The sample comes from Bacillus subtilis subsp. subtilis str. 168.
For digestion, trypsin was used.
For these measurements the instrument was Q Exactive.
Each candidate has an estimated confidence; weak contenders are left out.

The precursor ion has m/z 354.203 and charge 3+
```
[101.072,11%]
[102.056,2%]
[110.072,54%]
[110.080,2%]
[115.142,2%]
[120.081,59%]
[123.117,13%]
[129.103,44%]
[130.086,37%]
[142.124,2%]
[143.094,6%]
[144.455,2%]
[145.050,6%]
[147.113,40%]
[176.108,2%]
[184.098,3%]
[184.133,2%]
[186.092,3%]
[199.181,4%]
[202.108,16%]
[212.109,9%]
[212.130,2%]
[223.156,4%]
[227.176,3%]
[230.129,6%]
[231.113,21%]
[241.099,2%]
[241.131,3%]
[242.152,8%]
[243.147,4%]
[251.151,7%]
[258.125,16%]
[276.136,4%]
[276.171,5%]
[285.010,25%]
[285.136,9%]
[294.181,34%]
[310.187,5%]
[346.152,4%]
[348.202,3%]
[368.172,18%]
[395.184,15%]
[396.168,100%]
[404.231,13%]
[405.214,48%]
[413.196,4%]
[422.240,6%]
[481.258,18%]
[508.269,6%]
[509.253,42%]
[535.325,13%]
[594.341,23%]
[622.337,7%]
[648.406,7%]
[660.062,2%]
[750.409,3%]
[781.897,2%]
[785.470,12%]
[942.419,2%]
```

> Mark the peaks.
147.11  y1 +K
294.18  y2 +F
422.24  y3 +Q
535.33  y4 +L
648.41  y5 +L
785.47  y6 +H
276.14  b2 +QF
413.20  b3 +H
129.10  y1-H2O
130.09  y1-NH3
276.17  y2-H2O
404.23  y3-H2O
405.21  y3-NH3
258.13  b2-H2O
395.18  b3-H2O
396.17  b3-NH3
508.27  b4-H2O
509.25  b4-NH3
622.34  b5-NH3
101.07  a1
348.20  precursor-H2O^3
199.18  internal LL-CO
223.16  internal HL-CO
227.18  internal LL
242.15  internal LQ
251.15  internal HL
285.14  internal FH
110.07  imm. H
120.08  imm. F

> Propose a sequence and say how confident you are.
QFHLLQFK
Estimated probability: 0.99

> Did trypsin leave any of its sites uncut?
The peptide contains none.

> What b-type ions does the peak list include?
b2 and b3.

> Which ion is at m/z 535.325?
m/z 535.325 = y4; the last 4 residues (LQFK), charge 1+.

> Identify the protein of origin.
Ribosome maturation factor RimM (rimM, O31740), residues 63 to 70.